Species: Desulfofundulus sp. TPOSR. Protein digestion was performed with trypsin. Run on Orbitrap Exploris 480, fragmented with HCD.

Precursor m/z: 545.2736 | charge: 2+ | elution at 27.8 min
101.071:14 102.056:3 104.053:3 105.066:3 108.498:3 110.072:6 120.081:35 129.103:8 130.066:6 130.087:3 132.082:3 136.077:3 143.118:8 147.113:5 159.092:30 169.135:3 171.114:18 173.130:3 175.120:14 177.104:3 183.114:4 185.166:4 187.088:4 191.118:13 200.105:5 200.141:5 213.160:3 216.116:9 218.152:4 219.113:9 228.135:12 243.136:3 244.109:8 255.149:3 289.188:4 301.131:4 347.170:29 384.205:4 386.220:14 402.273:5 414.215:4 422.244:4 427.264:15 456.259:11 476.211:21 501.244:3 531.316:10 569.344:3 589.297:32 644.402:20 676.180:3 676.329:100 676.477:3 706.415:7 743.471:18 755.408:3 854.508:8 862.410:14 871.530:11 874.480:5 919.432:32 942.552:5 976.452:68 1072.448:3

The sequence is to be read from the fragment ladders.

The neutral mass is 1088.533 Da for the 2+ precursor at m/z 545.2736.

Stepping through the y ions from the C-terminus, beginning from water plus a proton (19.018):
y1 175.120: +156.102 = R
y3 347.170: +172.050 = a gap that could be D + G
y4 476.211: +129.041 = E
y5 589.297: +113.086 = L/I
y6 676.329: +87.032 = S
y7 862.410: +186.081 = W
y8 919.432: +57.022 = G
y9 976.452: +57.020 = G
The gap from the last y ion to the whole peptide (MH+) is 113.09, which corresponds to L/I

b-ion ladder, read starting at the N-terminus, from a single proton (1.007):
b2 171.114: +170.107 = a gap that could be A + V, or G + L/I
b3 228.135: +57.021 = G
b4 414.215: +186.080 = W
b5 501.244: +87.029 = S

That gives LGGWSLE(172.050 Da)R; these steps do not settle the rest. L stands for leucine or isoleucine, which have the same mass.

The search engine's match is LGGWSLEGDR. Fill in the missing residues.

172.050 = GD (calculated 172.048)
Its calculated mass is 1088.525 Da, and the precursor gives 1088.533.

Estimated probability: 99%
Peak annotations: 102.056 -> imm E, 143.118 -> a2, 159.092 -> imm W, 171.114 -> b2, 175.120 -> y1, 200.141 -> a3, 216.116 -> internal GW-CO, 228.135 -> b3, 243.136 -> internal LE, 244.109 -> internal GW, 301.131 -> internal GGW, 347.170 -> y3, 386.220 -> a4, 414.215 -> b4, 476.211 -> y4, 501.244 -> b5, 589.297 -> y5, 676.329 -> y6, 862.410 -> y7, 919.432 -> y8, 976.452 -> y9